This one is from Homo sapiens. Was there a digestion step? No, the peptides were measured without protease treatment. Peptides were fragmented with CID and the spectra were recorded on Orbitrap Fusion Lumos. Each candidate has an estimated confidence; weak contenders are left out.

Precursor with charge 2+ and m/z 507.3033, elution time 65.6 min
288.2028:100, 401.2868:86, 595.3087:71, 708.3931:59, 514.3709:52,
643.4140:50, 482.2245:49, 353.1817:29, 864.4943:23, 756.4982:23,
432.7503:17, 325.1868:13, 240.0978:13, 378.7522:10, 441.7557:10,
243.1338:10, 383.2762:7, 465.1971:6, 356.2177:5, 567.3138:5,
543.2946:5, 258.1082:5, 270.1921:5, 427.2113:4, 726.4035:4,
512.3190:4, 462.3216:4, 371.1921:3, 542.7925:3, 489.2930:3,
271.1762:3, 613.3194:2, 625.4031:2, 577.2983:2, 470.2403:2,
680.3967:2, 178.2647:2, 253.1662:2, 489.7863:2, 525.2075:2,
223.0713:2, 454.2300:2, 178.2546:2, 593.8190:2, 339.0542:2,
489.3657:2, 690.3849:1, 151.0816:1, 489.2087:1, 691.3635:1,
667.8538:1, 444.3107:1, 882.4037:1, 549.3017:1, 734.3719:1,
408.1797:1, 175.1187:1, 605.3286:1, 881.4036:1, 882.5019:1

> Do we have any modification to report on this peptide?
None to report.

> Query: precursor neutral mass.
It is 1012.592 Da, since (m/z − 1.00728) × 2 gives that value.

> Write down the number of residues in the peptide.
8 residues long.

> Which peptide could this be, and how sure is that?
EQIEIIRI
ID confidence: 99%

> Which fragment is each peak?
y2 = 288.2028, y3 = 401.2868, y4 = 514.3709, y5 = 643.4140, y6 = 756.4982, y6(2+) = 378.7522, b2 = 258.1082, b3 = 371.1921, b5 = 613.3194, b6 = 726.4035, b7 = 882.5019, b7(2+) = 441.7557, y2-H2O = 270.1921, y2-NH3 = 271.1762, y3-H2O = 383.2762, y5-H2O = 625.4031, b2-H2O = 240.0978, b3-H2O = 353.1817, b4-H2O = 482.2245, b5-H2O = 595.3087, b6-H2O = 708.3931, b7-H2O = 864.4943, b7-H2O(2+) = 432.7503, IE internal = 243.1338, IEI internal = 356.2177, EIIR internal = 512.3190
Likely interfering peptide: VQYTLEM(ox)I, charge 2, m/z 506.75; its peaks: y3 = 408.1797, b5 = 605.3286, b6 = 734.3719, b7 = 881.4036